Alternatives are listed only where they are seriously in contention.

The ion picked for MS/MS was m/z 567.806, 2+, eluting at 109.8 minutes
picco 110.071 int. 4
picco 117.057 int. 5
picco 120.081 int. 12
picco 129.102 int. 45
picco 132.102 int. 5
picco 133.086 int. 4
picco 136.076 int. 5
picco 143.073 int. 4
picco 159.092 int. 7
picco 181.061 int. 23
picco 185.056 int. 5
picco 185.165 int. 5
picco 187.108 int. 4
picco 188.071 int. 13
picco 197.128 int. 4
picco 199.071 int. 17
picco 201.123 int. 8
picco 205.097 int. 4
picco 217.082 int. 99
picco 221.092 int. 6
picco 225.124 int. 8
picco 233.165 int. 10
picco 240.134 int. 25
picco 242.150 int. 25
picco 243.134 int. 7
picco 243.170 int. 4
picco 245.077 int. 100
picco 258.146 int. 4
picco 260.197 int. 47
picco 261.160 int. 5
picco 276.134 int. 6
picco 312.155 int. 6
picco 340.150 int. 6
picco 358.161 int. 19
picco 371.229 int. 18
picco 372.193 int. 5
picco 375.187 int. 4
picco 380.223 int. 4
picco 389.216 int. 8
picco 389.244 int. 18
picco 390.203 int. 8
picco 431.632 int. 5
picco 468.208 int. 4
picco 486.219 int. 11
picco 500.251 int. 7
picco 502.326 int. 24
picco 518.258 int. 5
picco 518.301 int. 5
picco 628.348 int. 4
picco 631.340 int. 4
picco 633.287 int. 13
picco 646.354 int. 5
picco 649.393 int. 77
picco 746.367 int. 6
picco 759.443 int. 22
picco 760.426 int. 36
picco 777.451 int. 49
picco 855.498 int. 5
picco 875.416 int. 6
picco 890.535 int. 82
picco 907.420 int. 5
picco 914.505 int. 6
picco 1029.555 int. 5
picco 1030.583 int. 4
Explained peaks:
132.102: y(1)
260.197: y(2)
502.326: y(4)
649.393: y(5)
777.451: y(6)
890.535: y(7)
245.077: b(2)
358.161: b(3)
486.219: b(4)
633.287: b(5)
746.367: b(6)
875.416: b(7)
243.170: y(2)-NH3
371.229: y(3)-H2O
759.443: y(6)-H2O
760.426: y(6)-NH3
380.223: y(6)-H2O^2
340.150: b(3)-H2O
468.208: b(4)-H2O
217.082: a(2)
225.124: internal EL-H2O
233.165: internal FL-CO
240.134: internal EK-H2O
242.150: internal LQ
243.134: internal EL
258.146: internal EK
261.160: internal FL
276.134: internal QF
372.193: internal FLE-H2O
389.216: internal LQF
390.203: internal FLE
518.258: internal ELQF
518.301: internal FLEK
120.081: imm. F
First choice: DELQFLEKI
Confidence: 99%
Lower-ranked matches: n/a
Modified residues: none
Molecular formula: C52H83N11O17
Monoisotopic mass: 1133.5968 Da
Matched intensity: 76%
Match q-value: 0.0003
Protein match: RNA-splicing ligase RtcB homolog (RTCB, Q9Y3I0)
Measured neutral mass: 1133.597 Da
Stretches of unproven order: D1-E2

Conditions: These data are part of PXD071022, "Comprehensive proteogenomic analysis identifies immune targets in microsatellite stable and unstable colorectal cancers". Sample: Homo sapiens. Take into account that no protease digestion was applied to these peptides. The peptides were measured on Orbitrap Ascend.